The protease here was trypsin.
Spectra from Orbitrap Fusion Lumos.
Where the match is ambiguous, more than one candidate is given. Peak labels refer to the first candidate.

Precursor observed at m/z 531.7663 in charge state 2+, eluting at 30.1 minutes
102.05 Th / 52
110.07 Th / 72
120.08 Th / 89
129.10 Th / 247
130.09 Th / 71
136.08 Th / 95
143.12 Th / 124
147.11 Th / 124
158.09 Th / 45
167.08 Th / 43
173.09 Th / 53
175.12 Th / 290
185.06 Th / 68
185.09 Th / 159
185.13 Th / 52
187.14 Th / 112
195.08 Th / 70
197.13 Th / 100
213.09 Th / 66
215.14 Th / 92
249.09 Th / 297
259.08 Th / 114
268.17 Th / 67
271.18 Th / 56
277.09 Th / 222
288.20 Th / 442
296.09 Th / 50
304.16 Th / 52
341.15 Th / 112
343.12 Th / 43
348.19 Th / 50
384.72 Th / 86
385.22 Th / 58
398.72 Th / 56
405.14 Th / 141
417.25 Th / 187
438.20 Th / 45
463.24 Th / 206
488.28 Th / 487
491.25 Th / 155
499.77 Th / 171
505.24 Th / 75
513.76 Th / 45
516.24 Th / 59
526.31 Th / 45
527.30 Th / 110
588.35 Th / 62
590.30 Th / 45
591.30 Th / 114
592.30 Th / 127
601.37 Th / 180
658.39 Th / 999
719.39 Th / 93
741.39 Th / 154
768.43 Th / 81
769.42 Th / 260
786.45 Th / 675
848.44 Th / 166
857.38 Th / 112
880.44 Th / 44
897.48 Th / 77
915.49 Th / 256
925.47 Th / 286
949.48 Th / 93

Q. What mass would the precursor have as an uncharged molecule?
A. Evaluating 2 × (m/z − 1.00728) gives 1061.518 Da.

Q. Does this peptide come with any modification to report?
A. Yes, it bears oxidation on M1.

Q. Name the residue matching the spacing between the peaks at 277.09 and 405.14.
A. Taking the difference yields 128.05, in agreement with glutamine (Q), residue mass 128.06.

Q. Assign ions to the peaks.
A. y1 = 175.12 | y2 = 288.20 | y3 = 417.25 | y4 = 488.28 | y5 = 601.37 | y6 = 658.39 | y7 = 786.45 | y8 = 915.49 | b2 = 277.09 | b3 = 405.14 | y1-NH3 = 158.09 | y2-NH3 = 271.18 | y7-H2O = 768.43 | y7-NH3 = 769.42 | y7-H2O^2 = 384.72 | y7-NH3^2 = 385.22 | y8-H2O = 897.48 | b2-CH4SO = 213.09 | b2-H2O = 259.08 | b3-CH4SO = 341.15 | a2 = 249.09 | prec-CH4SO^2 = 499.77 | LA internal = 185.13 | immonium E = 102.05

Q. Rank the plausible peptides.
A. M(ox)EQGLAELR (secure)

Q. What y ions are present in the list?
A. y1, y2, y3, y4, y5, y6, y7 and y8.

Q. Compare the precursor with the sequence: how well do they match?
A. The error is +0.5 ppm, given a calculated m/z of 531.7660.

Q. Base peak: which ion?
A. The ion y6 gives the peak at m/z 658.39; it corresponds to the last 6 residues (GLAELR), charge 1+.

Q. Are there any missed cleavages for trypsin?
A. No missed sites.